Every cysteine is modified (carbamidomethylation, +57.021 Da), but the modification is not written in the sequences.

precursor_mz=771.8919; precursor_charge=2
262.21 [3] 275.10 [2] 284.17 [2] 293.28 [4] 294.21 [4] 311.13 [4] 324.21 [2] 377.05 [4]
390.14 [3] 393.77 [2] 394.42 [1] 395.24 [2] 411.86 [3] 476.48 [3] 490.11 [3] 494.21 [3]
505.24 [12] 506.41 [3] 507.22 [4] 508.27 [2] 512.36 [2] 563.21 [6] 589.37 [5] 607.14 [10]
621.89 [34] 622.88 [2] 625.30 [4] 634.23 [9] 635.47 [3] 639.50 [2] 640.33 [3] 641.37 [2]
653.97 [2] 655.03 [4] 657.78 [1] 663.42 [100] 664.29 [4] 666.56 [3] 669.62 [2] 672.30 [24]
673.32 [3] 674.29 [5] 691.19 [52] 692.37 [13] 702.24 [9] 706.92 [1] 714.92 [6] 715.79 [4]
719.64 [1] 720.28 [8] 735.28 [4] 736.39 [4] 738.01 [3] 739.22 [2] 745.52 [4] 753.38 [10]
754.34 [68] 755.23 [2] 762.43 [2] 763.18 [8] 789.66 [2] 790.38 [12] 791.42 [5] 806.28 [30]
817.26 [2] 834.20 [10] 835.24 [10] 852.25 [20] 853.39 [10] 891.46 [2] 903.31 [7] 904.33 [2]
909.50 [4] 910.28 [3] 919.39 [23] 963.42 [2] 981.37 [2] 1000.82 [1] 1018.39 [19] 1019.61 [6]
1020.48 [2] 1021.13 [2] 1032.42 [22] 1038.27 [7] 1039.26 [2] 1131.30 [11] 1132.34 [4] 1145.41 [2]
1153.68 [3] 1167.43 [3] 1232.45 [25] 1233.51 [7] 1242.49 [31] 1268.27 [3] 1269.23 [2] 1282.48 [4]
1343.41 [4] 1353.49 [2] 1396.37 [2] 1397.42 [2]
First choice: NPVTIDLVGEDDQK (prob. 90%)
Modifications: none
Monoisotopic mass: 1541.7573 Da
Mass error: +7.7 ppm
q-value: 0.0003
Measured neutral mass: 1541.769 Da
Residues whose order the peaks leave open: N1-V3, Q13-K14
Fragment matches: 275.10: y2, 294.21: b3-NH3, 311.13: b3, 390.14: y3, 395.24: b4-NH3, 505.24: y4, 506.41: y4 isotope, 507.22: b5-H2O, 634.23: y5, 640.33: b6, 674.29: y6-NH3, 691.19: y6, 692.37: y6 isotope, 735.28: b7-H2O, 736.39: b7-NH3, 753.38: b7, 790.38: y7, 791.42: y7 isotope, 852.25: b8, 853.39: b8 isotope, 903.31: y8, 904.33: y8 isotope, 909.50: b9, 1018.39: y9, 1131.30: y10, 1132.34: y10 isotope, 1153.68: b11, 1232.45: y11, 1233.51: y11 isotope

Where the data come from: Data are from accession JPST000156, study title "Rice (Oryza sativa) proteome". Sample organism: Oryza sativa. Recorded for this sample: material: undifferentiated cultured cells; extract: tryptic digest; fraction: IEF fraction 1. The digesting enzyme was trypsin. The measurements were made on LTQ Orbitrap. Fragment tolerance: 0.5 m/z.